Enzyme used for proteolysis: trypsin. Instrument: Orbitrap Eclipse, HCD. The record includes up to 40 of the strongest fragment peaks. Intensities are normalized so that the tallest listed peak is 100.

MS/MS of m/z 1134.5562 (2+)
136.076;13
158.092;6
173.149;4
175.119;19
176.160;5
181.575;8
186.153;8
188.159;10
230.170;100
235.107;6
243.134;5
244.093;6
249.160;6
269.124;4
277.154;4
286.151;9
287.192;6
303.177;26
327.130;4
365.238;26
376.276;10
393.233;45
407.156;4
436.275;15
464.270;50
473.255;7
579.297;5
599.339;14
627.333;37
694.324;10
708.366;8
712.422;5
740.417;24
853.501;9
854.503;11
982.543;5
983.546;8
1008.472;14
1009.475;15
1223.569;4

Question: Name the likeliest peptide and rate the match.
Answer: [+229.1629]-YAYLLESTM[+15.9949]NEYIEQR - confident, 99%

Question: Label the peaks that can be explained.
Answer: intact tag at 230.170 | b2 at 464.270 | b1 at 393.233 | b3 at 627.333 | y2 at 303.177 | a1 at 365.238 | b4 at 740.417 | y1 at 175.119 | a2 at 436.275 | a3 at 599.339 | Imm-Y at 136.076 | b5 at 853.501 | y2-NH3 at 286.151 | y5 at 708.366 | YL-CO internal at 249.160 | NE internal at 244.093 | y1-NH3 at 158.092 | AY internal at 235.107 | b6 at 982.543 | LE internal at 243.134 | a4 at 712.422 | NEY internal at 407.156 | YL internal at 277.154

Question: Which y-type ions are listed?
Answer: y1, y2 and y5.

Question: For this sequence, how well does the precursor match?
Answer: The deviation from the calculated m/z of 1134.5564 is -0.2 ppm.

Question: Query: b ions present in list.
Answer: b1, b2, b3, b4, b5 and b6.

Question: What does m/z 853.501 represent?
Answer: mz=853.501; ion=b5; description=the first 5 residues (YAYLL), charge 1+